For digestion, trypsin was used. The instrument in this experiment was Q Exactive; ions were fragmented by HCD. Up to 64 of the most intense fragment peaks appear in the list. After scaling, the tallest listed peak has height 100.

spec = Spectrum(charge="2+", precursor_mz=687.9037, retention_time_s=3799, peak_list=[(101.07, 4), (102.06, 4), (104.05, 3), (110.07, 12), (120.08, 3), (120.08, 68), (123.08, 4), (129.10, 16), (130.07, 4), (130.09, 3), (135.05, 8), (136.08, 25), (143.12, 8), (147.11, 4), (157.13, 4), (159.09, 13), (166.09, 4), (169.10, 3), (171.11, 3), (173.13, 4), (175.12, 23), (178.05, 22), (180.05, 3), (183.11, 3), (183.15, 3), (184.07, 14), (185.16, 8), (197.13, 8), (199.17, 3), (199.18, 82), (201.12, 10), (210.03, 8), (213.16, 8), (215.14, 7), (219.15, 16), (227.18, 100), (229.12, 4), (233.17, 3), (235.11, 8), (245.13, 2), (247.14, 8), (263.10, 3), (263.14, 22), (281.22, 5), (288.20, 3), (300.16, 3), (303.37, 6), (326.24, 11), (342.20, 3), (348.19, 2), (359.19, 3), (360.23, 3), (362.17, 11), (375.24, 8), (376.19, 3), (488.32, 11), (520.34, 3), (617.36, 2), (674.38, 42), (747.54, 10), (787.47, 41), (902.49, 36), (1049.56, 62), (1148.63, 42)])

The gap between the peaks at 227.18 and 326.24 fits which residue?
The difference is 99.06, which corresponds to valine (V), residue mass 99.07.

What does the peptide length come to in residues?
Residue count: 12.

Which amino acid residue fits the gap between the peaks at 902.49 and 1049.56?
The residue matching the gap of 147.07 is phenylalanine (F), residue mass 147.07.

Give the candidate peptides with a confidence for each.
LLVFDLGELSIR
Chance of being right: 0.99

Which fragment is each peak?
227.18 b2, 199.18 a2, 120.08 imm F, 1049.56 y9, 1148.63 y10, 674.38 y6, 787.47 y7, 902.49 y8, 175.12 y1, 219.15 VF-CO internal, 488.32 y4, 362.17 VFD internal, 326.24 b3, 201.12 LS internal, 235.11 FD-CO internal, 185.16 LV-CO internal, 213.16 LV internal, 375.24 y3, 247.14 VF internal, 143.12 LG-CO internal, 173.13 LS-CO internal, 102.06 imm E, 229.12 DL internal, 300.16 LGE internal, 263.10 FD internal, 360.23 LVF internal, 288.20 y2, 183.11 LS-H2O internal, 376.19 FDL internal, 171.11 LG internal, 617.36 y5

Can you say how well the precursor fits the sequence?
The deviation from the calculated m/z of 687.9032 is +0.7 ppm.